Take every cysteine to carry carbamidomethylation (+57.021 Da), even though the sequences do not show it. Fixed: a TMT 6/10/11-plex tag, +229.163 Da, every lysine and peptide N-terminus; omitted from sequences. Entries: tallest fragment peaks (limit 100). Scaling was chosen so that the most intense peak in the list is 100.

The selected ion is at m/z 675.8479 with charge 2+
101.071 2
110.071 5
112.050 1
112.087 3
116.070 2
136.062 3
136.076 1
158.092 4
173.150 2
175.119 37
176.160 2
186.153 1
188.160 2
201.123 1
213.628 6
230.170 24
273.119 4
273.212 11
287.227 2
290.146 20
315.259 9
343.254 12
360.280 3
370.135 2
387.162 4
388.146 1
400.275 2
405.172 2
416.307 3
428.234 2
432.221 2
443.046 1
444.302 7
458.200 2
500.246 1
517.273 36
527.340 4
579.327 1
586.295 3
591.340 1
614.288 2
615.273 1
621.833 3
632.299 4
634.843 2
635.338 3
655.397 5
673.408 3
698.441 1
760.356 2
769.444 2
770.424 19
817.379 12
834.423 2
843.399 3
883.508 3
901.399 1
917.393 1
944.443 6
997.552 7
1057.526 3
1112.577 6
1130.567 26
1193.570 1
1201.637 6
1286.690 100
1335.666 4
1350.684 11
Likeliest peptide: ITM(+15.99)QN(+0.98)LNDR - 45%; or LTM(+15.99)QN(+0.98)LNDR - 45%
Neutral mass: 1349.681 Da
Peak assignments under the best match: 175.119 (y1) | 290.146 (y2) | 517.273 (y4) | 632.299 (y5) | 760.356 (y6) | 343.254 (b1) | 444.302 (b2) | 591.340 (b3) | 834.423 (b5) | 158.092 (y1-NH3) | 273.119 (y2-NH3) | 387.162 (y3-NH3) | 500.246 (y4-NH3) | 614.288 (y5-H2O) | 615.273 (y5-NH3) | 843.399 (y7-CH4SO) | 944.443 (y8-CH4SO) | 527.340 (b3-CH4SO) | 655.397 (b4-CH4SO) | 770.424 (b5-CH4SO) | 883.508 (b6-CH4SO) | 997.552 (b7-CH4SO) | 1112.577 (b8-CH4SO) | 315.259 (a1) | 416.307 (a2) | 1350.684 (parent) | 101.071 (immonium Q) | 112.087 (immonium R-NH3) | 230.170 (cleaved tag)

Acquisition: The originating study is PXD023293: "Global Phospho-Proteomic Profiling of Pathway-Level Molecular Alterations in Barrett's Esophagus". The sample is from Homo sapiens. Experimental condition: material: esophageal biopsy; multiplexed: Barrett's esophagus, paired adjacent normal and non-Barrett's control biopsies. Enzyme used for proteolysis: trypsin. Data were collected on Q Exactive HF-X. The software merged each recognised isotope cluster into one peak at charge 1.